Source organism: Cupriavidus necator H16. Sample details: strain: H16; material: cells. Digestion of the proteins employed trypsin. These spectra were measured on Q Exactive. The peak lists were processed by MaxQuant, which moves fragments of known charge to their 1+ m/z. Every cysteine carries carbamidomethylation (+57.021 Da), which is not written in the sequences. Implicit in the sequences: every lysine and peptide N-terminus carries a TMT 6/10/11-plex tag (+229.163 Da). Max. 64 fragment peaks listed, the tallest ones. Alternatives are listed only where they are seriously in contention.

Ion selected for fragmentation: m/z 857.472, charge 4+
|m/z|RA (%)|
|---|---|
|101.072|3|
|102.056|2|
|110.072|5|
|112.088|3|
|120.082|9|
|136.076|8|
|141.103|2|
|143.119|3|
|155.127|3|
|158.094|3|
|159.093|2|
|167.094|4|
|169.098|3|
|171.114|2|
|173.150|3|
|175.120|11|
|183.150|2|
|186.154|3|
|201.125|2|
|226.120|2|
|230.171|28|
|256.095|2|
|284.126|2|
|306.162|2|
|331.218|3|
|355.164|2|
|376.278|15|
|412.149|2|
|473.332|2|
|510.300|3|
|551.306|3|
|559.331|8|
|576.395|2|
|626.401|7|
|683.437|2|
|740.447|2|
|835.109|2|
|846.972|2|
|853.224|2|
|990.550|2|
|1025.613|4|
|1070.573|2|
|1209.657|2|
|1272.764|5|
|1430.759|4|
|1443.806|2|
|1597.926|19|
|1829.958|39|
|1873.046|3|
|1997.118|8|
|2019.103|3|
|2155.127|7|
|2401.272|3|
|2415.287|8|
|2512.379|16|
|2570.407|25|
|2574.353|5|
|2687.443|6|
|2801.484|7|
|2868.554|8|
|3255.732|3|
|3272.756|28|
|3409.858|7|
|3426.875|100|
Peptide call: TIDIGADKPLDARGDEFETALNPALGLR (90%)
Elemental formula: C145[13C]8H250N38[15N]2O48 | Calculated mass: 3425.8560 Da | Matched intensity: 64% | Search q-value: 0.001 | Species: Cupriavidus necator
Peak identities: imm(E) (102.056), imm(R-17) (112.088), imm(F) (120.082), y1-17 (158.094), y1 (175.120), intact tag (230.171), b1 (331.218), b3 (559.331), y6 (626.401), y7 (740.447), b19^3+ (835.109), p-17^4+ (853.224), b15-17^2+ (990.550), y10 (1025.613), b8 (1272.764), y13 (1430.759), b11 (1597.926), y17 (1829.958), b15 (1997.118), y20 (2155.127), y21 (2512.379), b20 (2574.353), b21 (2687.443), b22 (2801.484), y25 (2868.554), p (3426.875)